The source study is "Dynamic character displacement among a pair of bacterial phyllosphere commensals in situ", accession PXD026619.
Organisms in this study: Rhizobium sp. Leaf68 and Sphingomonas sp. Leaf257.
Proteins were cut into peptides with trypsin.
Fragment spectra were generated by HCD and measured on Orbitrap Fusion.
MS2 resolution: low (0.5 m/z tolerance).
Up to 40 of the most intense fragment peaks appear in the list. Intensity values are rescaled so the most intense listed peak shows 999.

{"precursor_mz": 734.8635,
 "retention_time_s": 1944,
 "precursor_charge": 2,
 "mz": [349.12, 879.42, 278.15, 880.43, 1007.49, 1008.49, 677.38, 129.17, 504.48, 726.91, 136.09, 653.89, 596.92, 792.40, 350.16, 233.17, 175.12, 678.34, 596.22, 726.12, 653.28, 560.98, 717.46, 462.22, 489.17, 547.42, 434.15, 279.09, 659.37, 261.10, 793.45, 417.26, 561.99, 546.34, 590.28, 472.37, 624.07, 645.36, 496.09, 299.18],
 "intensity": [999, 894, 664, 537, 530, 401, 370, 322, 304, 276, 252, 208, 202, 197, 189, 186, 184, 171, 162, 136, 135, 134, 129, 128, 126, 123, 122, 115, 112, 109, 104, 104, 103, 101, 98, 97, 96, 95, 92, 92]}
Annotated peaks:
175.12 y1 +R
489.17 y3 +WQ
879.42 y7
1007.49 y8 +K
504.48 y8²⁺
560.98 y9²⁺ +L
596.22 y10²⁺ +A
653.28 y11²⁺ +N
278.15 b2 +YN
349.12 b3 +A
462.22 b4 +L
261.10 b2-NH3
434.15 a4
590.28 y4 or b5
659.37 b6-H2O or y5-H2O
677.38 y5 or b6
792.40 y6 or b7
726.12 precursor-H2O²⁺
350.16 b3 13C
880.43 y7 13C
1008.49 y8 13C
Interpretation: YNALKSDSTWQR
Reliability: 0.99
Close rivals: none found
Elemental formula: C64H97N19O21
Calculated monoisotopic mass: 1467.7106 Da
Precursor error: +1.2 ppm
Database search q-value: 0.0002
Observed mass: 1467.712 Da
Order not shown by the fragments: S6-T9, W10-Q11